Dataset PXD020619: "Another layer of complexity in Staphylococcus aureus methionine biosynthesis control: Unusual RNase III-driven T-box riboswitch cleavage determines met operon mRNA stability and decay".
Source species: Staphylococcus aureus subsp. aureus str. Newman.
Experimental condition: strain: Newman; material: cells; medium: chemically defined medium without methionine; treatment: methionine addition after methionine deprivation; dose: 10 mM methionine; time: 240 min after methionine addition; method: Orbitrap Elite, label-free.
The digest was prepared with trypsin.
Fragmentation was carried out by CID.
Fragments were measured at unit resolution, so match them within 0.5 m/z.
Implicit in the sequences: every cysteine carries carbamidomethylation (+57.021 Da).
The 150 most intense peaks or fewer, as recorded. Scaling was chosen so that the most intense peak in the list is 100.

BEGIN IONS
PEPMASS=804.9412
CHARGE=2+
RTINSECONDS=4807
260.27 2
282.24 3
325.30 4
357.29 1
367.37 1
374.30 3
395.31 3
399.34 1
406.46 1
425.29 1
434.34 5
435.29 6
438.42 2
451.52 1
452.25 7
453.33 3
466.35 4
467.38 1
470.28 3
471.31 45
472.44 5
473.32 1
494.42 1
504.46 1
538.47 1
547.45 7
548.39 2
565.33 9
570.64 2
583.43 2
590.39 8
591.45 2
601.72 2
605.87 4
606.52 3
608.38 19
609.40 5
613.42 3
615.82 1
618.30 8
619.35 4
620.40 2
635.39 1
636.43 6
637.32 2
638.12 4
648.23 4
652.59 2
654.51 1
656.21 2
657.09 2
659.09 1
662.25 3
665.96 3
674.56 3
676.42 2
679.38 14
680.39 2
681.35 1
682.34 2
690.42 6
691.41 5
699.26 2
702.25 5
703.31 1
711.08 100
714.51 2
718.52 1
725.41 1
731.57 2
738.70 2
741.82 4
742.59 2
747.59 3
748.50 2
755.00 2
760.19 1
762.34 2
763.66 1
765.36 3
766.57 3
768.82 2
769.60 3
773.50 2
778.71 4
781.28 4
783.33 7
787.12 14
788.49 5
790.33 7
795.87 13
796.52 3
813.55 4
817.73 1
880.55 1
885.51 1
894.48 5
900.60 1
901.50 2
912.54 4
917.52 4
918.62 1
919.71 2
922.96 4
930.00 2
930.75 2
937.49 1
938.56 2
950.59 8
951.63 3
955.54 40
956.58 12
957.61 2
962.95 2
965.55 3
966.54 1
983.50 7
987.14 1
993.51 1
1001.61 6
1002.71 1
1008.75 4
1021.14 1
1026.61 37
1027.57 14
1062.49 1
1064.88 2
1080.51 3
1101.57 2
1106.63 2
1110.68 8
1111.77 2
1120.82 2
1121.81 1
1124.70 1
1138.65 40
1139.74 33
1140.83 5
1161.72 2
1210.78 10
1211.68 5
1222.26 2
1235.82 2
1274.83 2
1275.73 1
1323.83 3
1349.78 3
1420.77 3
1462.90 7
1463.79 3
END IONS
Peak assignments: 374.30 [y3], 471.31 [y4], 608.38 [y5], 679.38 [y6], 955.54 [y8], 1026.61 [y9], 1210.78 [y11], 605.87 [y11++], 1323.83 [y12], 1420.77 [y13], 711.08 [y13++], 470.28 [b5], 1001.61 [b10], 1138.65 [b11], 1349.78 [b13], 1462.90 [b14], 590.39 [y5-H2O], 938.56 [y8-NH3], 452.25 [b5-H2O], 565.33 [b6-H2O], 636.43 [b7-H2O], 912.54 [b9-H2O], 983.50 [b10-H2O], 773.50 [a8], 1110.68 [a11], 795.87 [p-H2O++], 472.44 [y4 13C], 591.45 [y5-H2O 13C], 609.40 [y5 13C], 637.32 [b7-H2O 13C], 680.39 [y6 13C], 956.58 [y8 13C], 1002.71 [b10 13C], 1027.57 [y9 13C], 1211.68 [y11 13C], 1463.79 [b14 13C]
Proposed sequence: STPLALAFEAHPNIK
Estimated probability: 99%
Chemical formula: C74H117N19O21
Mass error: +0.4 ppm
Backbone bonds with an ion: 12 of 14
Taxon: Staphylococcus aureus
Order not fixed by the main ion series: S1-T2, F8-E9